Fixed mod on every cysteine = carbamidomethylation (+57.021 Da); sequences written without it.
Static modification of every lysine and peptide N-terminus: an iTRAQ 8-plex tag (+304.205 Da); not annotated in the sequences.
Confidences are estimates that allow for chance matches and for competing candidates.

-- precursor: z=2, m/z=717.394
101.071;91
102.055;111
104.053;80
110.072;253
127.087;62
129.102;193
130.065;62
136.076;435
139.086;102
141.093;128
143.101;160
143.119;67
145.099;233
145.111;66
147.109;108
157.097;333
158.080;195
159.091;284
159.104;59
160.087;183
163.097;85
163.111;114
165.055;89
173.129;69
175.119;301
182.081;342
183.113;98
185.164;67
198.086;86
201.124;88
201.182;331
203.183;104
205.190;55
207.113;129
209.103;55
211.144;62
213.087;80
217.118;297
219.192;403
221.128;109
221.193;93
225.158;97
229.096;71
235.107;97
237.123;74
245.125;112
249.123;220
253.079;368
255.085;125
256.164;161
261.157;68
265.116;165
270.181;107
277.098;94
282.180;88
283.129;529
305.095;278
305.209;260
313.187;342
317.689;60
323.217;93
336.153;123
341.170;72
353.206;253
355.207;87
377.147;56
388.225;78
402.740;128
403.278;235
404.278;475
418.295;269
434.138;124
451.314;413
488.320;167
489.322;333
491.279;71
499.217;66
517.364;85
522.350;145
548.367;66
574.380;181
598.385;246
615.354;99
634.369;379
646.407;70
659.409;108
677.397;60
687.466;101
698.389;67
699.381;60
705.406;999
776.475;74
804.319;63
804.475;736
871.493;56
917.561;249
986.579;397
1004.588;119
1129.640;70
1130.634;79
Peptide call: VTEAVLSFTY (near certain)
Calculated monoisotopic mass: 1432.7757 Da | Bonds covered: 8 of 9 | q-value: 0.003 | Protein match: Fructose-bisphosphate aldolase (C7M84_007122, A0A3R7MEN4) | Protein positions: 236-245 | Species: Penaeus vannamei | Peptide ends: one end was not made by the enzyme | Residues whose order the peaks leave open: T2-E3
Assignments: {"E immonium": 102.055, "Y immonium": 136.076, "y1+": 182.081, "y2-H2O+": 265.116, "y2+": 283.129, "intact tag": 305.209, "int SFT": 336.153, "b1+": 404.278, "y4-H2O+": 499.217, "b3+": 634.369, "b4+": 705.406, "a5+": 776.475, "b5+": 804.475, "b6+": 917.561, "b7-H2O+": 986.579, "b7+": 1004.588}

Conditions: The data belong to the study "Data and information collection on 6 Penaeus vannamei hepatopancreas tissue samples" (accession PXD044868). Sample from Penaeus vannamei. Sample details: material: hepatopancreas; treatment: white spot syndrome virus infection; time: 12 h post infection. Peptides were produced with trypsin as the protease. Which instrument? Q Exactive HF.